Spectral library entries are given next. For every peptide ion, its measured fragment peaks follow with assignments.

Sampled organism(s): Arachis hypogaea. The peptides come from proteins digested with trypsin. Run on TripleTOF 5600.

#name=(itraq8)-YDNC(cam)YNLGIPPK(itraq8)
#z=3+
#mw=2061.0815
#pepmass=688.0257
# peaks
110.07; 8461
136.07; 5419 imm Y
136.08; 2203
138.04; 2544
141.10; 4775
143.10; 3899
159.09; 3383
161.11; 2883
163.10; 2378
163.11; 2702
175.12; 3567
201.18; 8622
203.18; 4602
205.19; 2534
219.19; 7797
221.20; 2571
255.09; 3889
305.21; 4743
323.22; 9999 y3++
418.29; 6425
440.27; 2702 a1
451.31; 7446 y1
451.33; 4912
461.30; 2776
548.35; 2378
548.38; 3366 y2
583.29; 2406 b2
645.41; 5512
645.43; 5522 y3
764.41; 3708
788.46; 2339
802.46; 4721
893.43; 4563
893.46; 3715
1030.52; 4250
1134.47; 2539 b6
1304.57; 3571 b8
1373.83; 2352
1374.25; 3034
1603.87; 2352
//
Match confidence: 0.98

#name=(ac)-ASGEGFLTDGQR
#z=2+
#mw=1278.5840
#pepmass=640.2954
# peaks
110.07; 1462
136.08; 3437
145.06; 1778 SG internal
175.12; 2234 y1
183.08; 1847 b2-H2O
187.07; 3188 GE internal
201.09; 1462 b2
201.18; 3942
219.19; 3635
221.20; 1378
240.10; 6186 b3-H2O
244.09; 1588 GEG internal
258.11; 1590 b3
274.10; 3122 SGE internal
331.13; 2295 SGEG internal
360.20; 9999 y3
369.14; 1706 b4-H2O
387.15; 1673 b4
426.16; 1719 b5-H2O
444.16; 1590 b5
445.19; 1374
451.31; 2866
451.33; 2734
475.22; 2607 y4
508.34; 1460
576.27; 8817 y5
594.83; 1844
595.35; 2392
623.35; 1388
689.34; 4484
689.36; 9125 y6
836.41; 2956
836.44; 2165 y7
893.42; 2976
893.45; 6347 y8
893.47; 4511
1022.49; 1929 y9
1079.51; 1709 y10
1089.59; 2934
1301.72; 1584
//
Match confidence: 0.99

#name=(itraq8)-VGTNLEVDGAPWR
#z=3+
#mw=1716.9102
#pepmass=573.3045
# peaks
136.08; 828
143.10; 940
147.11; 922
153.11; 785
158.09; 796 y1-NH3
159.09; 1244 imm W
175.12; 2195 y1
183.11; 1258
201.18; 1759
219.19; 1155
255.09; 931
256.15; 2127 PW-CO internal
272.13; 786
284.14; 2389 PW internal
304.22; 971
305.21; 2023 whole tag
327.15; 816
344.17; 1921 y2-NH3
376.29; 1311 a1
404.28; 6367 b1
441.23; 5512 y3-NH3
458.25; 3715 y3
461.30; 2446 b2
461.32; 946
544.34; 2085 b3-H2O
562.35; 1506 b3
586.31; 9999 y5
587.33; 806
653.35; 884
658.38; 1005 b4-H2O
676.39; 8217 b4
701.33; 5034 y6
789.46; 784
789.47; 2030 b5
800.40; 3340 y7
800.42; 2021
918.51; 986 b6
918.54; 945
929.44; 1286 y8
929.48; 903
//
Match confidence: 0.99

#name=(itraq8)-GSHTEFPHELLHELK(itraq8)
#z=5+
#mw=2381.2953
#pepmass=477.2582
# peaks
110.07; 9999 imm H
136.08; 1739
141.10; 2558
143.10; 2168
145.11; 1817
147.11; 1322
153.11; 4565
159.11; 1481
161.11; 990
163.10; 1075
175.12; 1237
201.18; 6694
203.10; 981
215.12; 1809
215.14; 990
219.19; 1567
219.20; 2062
235.12; 1152
249.11; 1070
267.11; 1072
303.17; 1180
305.22; 1736
323.22; 1666
344.18; 1316 b4++
362.23; 2320 b1
385.71; 1027
408.71; 1075 b5++
418.31; 990
421.26; 1035
431.25; 1133 b2-H2O
433.26; 1739
440.28; 1229
449.27; 1405 b2
451.32; 4970 y1
546.35; 1029
564.39; 989 y2
816.41; 986 b5
963.48; 2370 b6
1197.61; 1019 b8
1326.64; 906 b9
//
Match confidence: 0.99

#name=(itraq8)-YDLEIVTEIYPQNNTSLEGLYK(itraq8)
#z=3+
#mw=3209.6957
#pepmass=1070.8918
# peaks
136.07; 5512 imm Y
143.10; 1761
169.10; 2057
201.18; 4128
203.18; 1930
219.19; 5825
226.12; 2739 PQ internal
255.10; 4819
257.09; 2223
259.09; 4658
340.16; 2378 PQN internal
386.14; 2739
415.16; 2223
451.31; 8266 y1
486.21; 3427
537.24; 2759
583.31; 4301 b2
614.36; 2925
696.38; 2401 b3
727.46; 1867 y3
784.47; 3130
784.50; 2063 y4
797.43; 1745 a4
825.40; 5161
825.43; 9999 b4
834.44; 1885 y12++
913.54; 2214 y5
938.47; 1893
938.50; 6205
938.52; 5678 b5
1026.62; 2063 y6
1037.57; 7231 b6
1113.65; 2900 y7
1120.61; 1767
1120.62; 2261 b7-H2O
1266.71; 2778
1267.65; 5292
1267.69; 2231 b8
1306.69; 1772
1380.75; 2798 b9
//
Match confidence: 0.99